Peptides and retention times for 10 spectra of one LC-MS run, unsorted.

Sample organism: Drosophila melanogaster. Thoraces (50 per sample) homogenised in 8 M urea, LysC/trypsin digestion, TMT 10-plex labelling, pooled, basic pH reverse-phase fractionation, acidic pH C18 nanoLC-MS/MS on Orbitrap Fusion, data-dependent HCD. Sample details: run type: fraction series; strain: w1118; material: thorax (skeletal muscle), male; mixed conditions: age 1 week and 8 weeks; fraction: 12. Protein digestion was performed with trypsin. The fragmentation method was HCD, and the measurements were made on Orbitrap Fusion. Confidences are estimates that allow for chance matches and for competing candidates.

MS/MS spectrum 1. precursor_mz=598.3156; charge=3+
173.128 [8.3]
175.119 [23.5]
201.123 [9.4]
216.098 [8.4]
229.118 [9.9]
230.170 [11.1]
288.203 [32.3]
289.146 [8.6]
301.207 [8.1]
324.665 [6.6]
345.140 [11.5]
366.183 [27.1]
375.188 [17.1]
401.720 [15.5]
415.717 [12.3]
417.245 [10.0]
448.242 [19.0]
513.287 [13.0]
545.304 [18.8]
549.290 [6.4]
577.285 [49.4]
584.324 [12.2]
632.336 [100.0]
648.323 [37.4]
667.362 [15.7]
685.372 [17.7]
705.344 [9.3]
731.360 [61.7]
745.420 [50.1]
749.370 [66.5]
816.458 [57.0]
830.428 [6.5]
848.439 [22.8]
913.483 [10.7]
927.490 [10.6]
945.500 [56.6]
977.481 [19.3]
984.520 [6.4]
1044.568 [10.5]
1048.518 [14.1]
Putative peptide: [TMT6plex]-AM[Oxidation]EATVEAISQEIR (99%)
Identified fragments: y1 175.119, y2 288.203, y3 417.245, y4 545.304, y5 632.336, y6 745.420, y7 816.458, y8 945.500, y9 1044.568, b1 301.207, b2 448.242, b3 577.285, b4 648.323, b5 749.370, b6 848.439, b7 977.481, b8 1048.518, y8-H2O 927.490, b3-CH4SO 513.287, b4-CH4SO 584.324, b5-CH4SO 685.372, b5-H2O 731.360, b6-H2O 830.428, b7-CH4SO 913.483, b8-CH4SO 984.520, a3 549.290, int TV-CO 173.128, int TV 201.123, int SQ 216.098, int VE 229.118, int SQE 345.140, tag ion 230.170
Retention time: 70.0 min

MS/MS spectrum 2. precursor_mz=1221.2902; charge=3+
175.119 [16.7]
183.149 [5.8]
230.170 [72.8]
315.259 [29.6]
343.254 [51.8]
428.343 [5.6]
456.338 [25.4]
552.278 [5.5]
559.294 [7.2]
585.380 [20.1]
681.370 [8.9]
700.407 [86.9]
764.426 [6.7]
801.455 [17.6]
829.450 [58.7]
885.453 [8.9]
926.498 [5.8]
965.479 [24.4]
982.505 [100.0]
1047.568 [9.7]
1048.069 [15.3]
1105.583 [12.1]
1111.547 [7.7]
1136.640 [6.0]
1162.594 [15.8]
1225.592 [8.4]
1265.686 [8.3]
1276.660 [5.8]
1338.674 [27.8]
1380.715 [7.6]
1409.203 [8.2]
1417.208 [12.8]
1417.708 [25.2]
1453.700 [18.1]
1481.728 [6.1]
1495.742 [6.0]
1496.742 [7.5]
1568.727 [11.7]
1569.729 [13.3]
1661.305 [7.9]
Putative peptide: [TMT6plex]-LLEDEPPLSFRPLLEDDDINEPPTQQQQR (99%)
Identified fragments: y1 175.119, y4 559.294, y7 885.453, y8 982.505, y9 1111.547, y10 1225.592, y11 1338.674, y12 1453.700, y13 1568.727, y24²⁺ 1417.208, y25²⁺ 1481.728, b1 343.254, b2 456.338, b3 585.380, b4 700.407, b5 829.450, b6 926.498, b8 1136.640, b16²⁺ 1047.568, b18²⁺ 1162.594, y8-NH3 965.479, a1 315.259, a2 428.343, a5 801.455, int PPTQQ 552.278, tag ion 230.170, b16²⁺ isotope 1048.069, y24²⁺ isotope 1417.708, y13 isotope 1569.729
Retention time: 117.2 min

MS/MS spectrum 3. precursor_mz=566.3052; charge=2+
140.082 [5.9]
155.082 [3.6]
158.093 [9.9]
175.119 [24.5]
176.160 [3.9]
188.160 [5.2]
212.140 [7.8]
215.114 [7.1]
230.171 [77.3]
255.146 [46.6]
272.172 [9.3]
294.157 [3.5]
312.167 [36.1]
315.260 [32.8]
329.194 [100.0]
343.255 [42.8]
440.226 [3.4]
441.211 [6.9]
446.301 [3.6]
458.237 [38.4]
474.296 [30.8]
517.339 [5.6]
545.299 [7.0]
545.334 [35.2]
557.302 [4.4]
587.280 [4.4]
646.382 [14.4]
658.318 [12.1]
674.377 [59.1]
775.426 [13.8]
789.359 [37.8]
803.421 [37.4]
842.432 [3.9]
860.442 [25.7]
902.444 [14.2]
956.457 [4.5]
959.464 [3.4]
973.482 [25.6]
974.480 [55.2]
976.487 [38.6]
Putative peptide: [TMT6plex]-IMAEEGPR (99%)
Identified fragments: y1 175.119, y2 272.172, y3 329.194, y4 458.237, y5 587.280, y6 658.318, y7 789.359, b1 343.255, b2 474.296, b3 545.334, b4 674.377, b5 803.421, b6 860.442, y1-NH3 158.093, y2-NH3 255.146, y3-NH3 312.167, y4-H2O 440.226, y4-NH3 441.211, b6-H2O 842.432, a1 315.260, a2 446.301, a3 517.339, a4 646.382, a5 775.426, precursor-H2O²⁺ 557.302, int GP 155.082, tag ion 230.171
Retention time: 36.3 min

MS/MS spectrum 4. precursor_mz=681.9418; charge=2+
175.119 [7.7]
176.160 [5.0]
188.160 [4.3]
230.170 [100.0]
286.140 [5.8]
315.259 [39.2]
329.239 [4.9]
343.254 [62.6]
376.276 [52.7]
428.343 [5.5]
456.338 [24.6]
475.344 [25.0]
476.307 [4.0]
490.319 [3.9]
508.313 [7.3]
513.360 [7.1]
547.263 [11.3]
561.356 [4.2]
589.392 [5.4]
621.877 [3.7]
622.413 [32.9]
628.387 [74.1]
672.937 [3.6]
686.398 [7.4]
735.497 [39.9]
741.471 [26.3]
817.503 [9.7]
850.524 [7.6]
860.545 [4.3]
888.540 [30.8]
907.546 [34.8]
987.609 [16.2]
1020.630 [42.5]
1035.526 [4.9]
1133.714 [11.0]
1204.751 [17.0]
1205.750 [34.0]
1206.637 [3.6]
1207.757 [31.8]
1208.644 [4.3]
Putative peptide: [TMT6plex]-IIGDIFVK[TMT6plex] (99%)
Identified fragments: y1 376.276, y2 475.344, y3 622.413, y4 735.497, y5 850.524, y6 907.546, y7 1020.630, b1 343.254, b2 456.338, b3 513.360, b4 628.387, b5 741.471, b6 888.540, b7 987.609, a1 315.259, a2 428.343, a6 860.545, precursor-H2O²⁺ 672.937, int IGD 286.140, tag ion 230.170
Retention time: 112.8 min

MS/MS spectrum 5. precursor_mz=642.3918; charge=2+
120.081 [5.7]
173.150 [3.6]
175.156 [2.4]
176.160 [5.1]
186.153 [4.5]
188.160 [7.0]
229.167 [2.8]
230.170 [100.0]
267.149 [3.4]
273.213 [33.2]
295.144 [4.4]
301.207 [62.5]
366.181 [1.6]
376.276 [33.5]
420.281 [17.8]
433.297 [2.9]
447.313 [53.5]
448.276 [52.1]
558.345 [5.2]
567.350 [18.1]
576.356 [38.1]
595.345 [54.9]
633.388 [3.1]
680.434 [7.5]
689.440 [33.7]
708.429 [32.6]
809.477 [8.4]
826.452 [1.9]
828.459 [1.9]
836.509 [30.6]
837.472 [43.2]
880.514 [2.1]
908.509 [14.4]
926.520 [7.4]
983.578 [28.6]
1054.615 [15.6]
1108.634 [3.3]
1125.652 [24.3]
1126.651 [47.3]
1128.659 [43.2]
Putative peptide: [TMT6plex]-AFFLEAK[TMT6plex] (99%)
Identified fragments: y1 376.276, y2 447.313, y3 576.356, y4 689.440, y5 836.509, y6 983.578, b1 301.207, b2 448.276, b3 595.345, b4 708.429, b5 837.472, b6 908.509, y3-H2O 558.345, a1 273.213, a2 420.281, a3 567.350, a4 680.434, a5 809.477, a6 880.514, precursor-H2O²⁺ 633.388, int FF-CO 267.149, int FF 295.144, F immonium 120.081, tag ion 230.170
Retention time: 90.2 min

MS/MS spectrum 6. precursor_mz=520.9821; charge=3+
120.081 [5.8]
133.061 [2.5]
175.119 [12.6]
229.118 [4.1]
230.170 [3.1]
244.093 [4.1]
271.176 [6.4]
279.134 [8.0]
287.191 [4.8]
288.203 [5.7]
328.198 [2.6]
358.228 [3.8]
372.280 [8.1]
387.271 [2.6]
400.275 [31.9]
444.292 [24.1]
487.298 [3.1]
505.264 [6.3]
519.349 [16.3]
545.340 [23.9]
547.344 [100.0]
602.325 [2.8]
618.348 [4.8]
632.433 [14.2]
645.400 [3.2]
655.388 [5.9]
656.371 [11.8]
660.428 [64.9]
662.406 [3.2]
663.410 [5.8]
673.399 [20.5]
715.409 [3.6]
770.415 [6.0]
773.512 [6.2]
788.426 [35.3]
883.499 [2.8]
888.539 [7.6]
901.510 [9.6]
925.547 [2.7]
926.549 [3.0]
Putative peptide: [TMT6plex]-GLFIIDQTGVLR (99%)
Identified fragments: y1 175.119, y2 288.203, y3 387.271, y4 444.292, y5 545.340, y6 673.399, y7 788.426, y8 901.510, b1 287.191, b2 400.275, b3 547.344, b4 660.428, b5 773.512, b6 888.539, y2-NH3 271.176, y6-H2O 655.388, y6-NH3 656.371, y6-H2O²⁺ 328.198, y7-H2O 770.415, y8-H2O 883.499, a2 372.280, a3 519.349, a4 632.433, int ID 229.118, int DQ 244.093, F immonium 120.081, tag ion 230.170
Retention time: 111.0 min

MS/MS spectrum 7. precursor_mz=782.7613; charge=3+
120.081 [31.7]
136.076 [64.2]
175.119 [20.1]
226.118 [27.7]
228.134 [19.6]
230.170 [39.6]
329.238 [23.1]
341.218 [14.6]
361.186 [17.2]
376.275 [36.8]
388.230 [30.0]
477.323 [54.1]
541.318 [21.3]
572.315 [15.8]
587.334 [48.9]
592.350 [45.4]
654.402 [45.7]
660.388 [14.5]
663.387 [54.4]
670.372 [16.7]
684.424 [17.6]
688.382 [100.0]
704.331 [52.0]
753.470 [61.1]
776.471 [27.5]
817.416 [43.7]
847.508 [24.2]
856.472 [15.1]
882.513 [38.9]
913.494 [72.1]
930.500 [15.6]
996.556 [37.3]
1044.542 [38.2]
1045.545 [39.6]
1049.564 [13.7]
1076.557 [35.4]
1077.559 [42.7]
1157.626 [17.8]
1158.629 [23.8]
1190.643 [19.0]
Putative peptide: [TMT6plex]-TAGQTPAGYLINLLSNDVNR (99%)
Identified fragments: y1 175.119, y3 388.230, y6 704.331, y7 817.416, y8 930.500, y9 1044.542, y10 1157.626, b4 587.334, b5 688.382, b7 856.472, b8 913.494, b9 1076.557, b5-H2O 670.372, a5 660.388, int PAG 226.118, int IN 228.134, int LIN 341.218, Y immonium 136.076, tag ion 230.170, y9 isotope 1045.545, b9 isotope 1077.559, y10 isotope 1158.629
Retention time: 138.7 min

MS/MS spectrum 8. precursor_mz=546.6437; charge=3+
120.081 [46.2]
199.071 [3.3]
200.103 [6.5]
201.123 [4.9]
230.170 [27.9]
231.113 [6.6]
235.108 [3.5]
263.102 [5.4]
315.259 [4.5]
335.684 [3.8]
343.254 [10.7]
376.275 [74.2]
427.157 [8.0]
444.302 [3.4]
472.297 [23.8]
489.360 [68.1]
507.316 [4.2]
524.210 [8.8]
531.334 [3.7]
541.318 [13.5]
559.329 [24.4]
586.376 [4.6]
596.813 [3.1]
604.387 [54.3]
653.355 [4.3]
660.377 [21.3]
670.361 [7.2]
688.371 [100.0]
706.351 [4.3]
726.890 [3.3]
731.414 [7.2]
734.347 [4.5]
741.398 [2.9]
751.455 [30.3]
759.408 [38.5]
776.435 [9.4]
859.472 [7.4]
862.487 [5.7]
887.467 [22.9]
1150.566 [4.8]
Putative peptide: [TMT6plex]-LESEAQFDLK[TMT6plex] (99%)
Identified fragments: y1 376.275, y2 489.360, y3 604.387, y4 751.455, b1 343.254, b2 472.297, b3 559.329, b4 688.371, b5 759.408, b6 887.467, y3-H2O 586.376, y5-NH3 862.487, b3-H2O 541.318, b4-H2O 670.361, b5-H2O 741.398, a1 315.259, a2 444.302, a3 531.334, a4 660.377, a5 731.414, a6 859.472, int AQ 200.103, int FD-CO 235.108, int FD 263.102, F immonium 120.081, tag ion 230.170
Retention time: 74.7 min

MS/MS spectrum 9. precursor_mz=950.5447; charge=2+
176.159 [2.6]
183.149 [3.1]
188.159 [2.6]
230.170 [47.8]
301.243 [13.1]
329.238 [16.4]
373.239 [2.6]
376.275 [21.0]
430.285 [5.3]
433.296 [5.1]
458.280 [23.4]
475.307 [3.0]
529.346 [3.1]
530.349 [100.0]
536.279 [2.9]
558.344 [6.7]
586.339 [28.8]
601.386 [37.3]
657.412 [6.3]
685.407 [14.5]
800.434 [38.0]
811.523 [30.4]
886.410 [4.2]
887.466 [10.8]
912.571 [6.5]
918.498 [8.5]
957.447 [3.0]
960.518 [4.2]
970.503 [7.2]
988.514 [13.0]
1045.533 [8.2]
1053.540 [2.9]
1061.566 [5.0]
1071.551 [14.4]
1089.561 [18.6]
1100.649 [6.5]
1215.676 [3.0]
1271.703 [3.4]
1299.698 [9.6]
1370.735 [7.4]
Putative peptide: [TMT6plex]-VEQVDSTTPIAPGK[TMT6plex] (99%)
Identified fragments: y1 376.275, y2 433.296, y3 530.349, y4 601.386, y6 811.523, y7 912.571, y9 1100.649, y10 1215.676, b1 329.238, b2 458.280, b3 586.339, b4 685.407, b5 800.434, b6 887.466, b7 988.514, b8 1089.561, b10 1299.698, b11 1370.735, b7-H2O 970.503, b8-H2O 1071.551, a1 301.243, a2 430.285, a3 558.344, a4 657.412, a7 960.518, a8 1061.566, a10 1271.703, tag ion 230.170
Retention time: 55.1 min

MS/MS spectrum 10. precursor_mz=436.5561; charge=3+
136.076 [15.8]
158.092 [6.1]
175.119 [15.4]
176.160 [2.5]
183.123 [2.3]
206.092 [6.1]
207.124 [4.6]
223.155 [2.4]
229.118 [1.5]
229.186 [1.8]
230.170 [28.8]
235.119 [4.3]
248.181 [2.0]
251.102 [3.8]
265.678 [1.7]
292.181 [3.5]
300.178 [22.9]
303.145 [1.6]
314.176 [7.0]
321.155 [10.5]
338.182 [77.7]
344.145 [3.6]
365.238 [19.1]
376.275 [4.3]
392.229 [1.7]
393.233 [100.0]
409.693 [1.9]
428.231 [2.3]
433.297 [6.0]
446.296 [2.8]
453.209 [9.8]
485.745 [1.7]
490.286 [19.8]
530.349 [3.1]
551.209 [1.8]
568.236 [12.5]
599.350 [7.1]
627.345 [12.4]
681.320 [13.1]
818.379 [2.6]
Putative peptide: [TMT6plex]-YPHIDDYR (99%)
Identified fragments: y1 175.119, y2 338.182, y3 453.209, y4 568.236, y5 681.320, y6 818.379, y6²⁺ 409.693, b1 393.233, b2 490.286, b3 627.345, b3²⁺ 314.176, b5²⁺ 428.231, b6²⁺ 485.745, y1-NH3 158.092, y2-NH3 321.155, y4-NH3 551.209, a1 365.238, a3 599.350, int PH-CO 207.124, int ID 229.118, int PH 235.119, int IDD 344.145, Y immonium 136.076, tag ion 230.170
Retention time: 34.6 min